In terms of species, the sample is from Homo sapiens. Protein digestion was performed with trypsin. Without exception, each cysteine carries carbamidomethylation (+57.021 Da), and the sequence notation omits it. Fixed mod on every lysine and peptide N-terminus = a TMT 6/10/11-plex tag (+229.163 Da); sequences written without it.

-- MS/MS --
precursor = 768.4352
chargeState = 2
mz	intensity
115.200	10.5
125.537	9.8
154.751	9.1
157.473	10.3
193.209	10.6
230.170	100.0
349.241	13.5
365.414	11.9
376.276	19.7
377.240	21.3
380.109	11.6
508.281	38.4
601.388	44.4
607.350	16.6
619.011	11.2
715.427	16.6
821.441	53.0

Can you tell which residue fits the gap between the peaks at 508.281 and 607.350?
Here the gap is 99.069, a match for valine (V) with its residue mass of 99.068.

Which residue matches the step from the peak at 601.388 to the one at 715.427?
Difference 114.039, in line with asparagine (N) (residue mass 114.043).

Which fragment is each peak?
376.276 -> y1 +K | 601.388 -> y3 +PQ | 715.427 -> y4 +N | 377.240 -> b1 +F | 508.281 -> b2 +M | 607.350 -> b3 +V | 821.441 -> b5 +VD | 349.241 -> a1 | 230.170 -> intact tag

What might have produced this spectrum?
FMVVDNPQK (confidence 99%)

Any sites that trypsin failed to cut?
No, none.

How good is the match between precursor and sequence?
The calculated value is m/z 768.4364, and the resulting error is -1.6 ppm.

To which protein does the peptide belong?
Ras association domain-containing protein 5 (RASSF5, Q8WWW0), residues 309 to 317.